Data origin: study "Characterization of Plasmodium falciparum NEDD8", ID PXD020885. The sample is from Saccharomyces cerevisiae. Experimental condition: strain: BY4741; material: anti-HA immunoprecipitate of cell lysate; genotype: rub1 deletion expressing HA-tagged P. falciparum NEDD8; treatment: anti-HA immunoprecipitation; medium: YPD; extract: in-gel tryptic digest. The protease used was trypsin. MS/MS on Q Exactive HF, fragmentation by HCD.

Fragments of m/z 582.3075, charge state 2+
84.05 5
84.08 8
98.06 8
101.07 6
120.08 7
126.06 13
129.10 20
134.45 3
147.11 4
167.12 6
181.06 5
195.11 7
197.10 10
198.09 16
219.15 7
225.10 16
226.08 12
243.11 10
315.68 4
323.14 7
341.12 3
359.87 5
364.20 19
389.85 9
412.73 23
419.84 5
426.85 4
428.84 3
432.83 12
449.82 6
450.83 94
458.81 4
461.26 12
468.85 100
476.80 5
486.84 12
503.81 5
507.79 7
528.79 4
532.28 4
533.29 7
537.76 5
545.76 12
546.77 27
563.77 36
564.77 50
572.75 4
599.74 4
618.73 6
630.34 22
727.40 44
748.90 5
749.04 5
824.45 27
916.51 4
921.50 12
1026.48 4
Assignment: QNPPPPPSTTK (confidence 99%)
Elemental formula: C51H82N14O17; Calculated mass: 1162.5982 Da; Explained intensity: 33%; Organism: Saccharomyces cerevisiae; Observed mass: 1162.600 Da; Peptide ends: one end was not made by the enzyme; Order taken from the database: Q1-N2, P7-T10
Identified fragments:
84.05 5 Q-NH3 immonium
84.08 8 K-NH3 immonium
98.06 8 ?
101.07 6 a1
120.08 7 ?
126.06 13 ?
129.10 20 y1-H2O
134.45 3 ?
147.11 4 y1
167.12 6 ?
181.06 5 ?
195.11 7 ?
197.10 10 ?
198.09 16 ?
219.15 7 ?
225.10 16 b2-H2O
226.08 12 b2-NH3
243.11 10 b2
315.68 4 y6++
323.14 7 b3-NH3
341.12 3 ?
359.87 5 ?
364.20 19 y7++
389.85 9 ?
412.73 23 y8++
419.84 5 ?
426.85 4 ?
428.84 3 ?
432.83 12 ?
449.82 6 ?
450.83 94 ?
458.81 4 ?
461.26 12 y9++
468.85 100 ?
476.80 5 ?
486.84 12 ?
503.81 5 ?
507.79 7 ?
528.79 4 ?
532.28 4 ?
533.29 7 y5
537.76 5 ?
545.76 12 ?
546.77 27 ?
563.77 36 ?
564.77 50 ?
572.75 4 ?
599.74 4 ?
618.73 6 ?
630.34 22 y6
727.40 44 y7
748.90 5 ?
749.04 5 ?
824.45 27 y8
916.51 4 ?
921.50 12 y9
1026.48 4 ?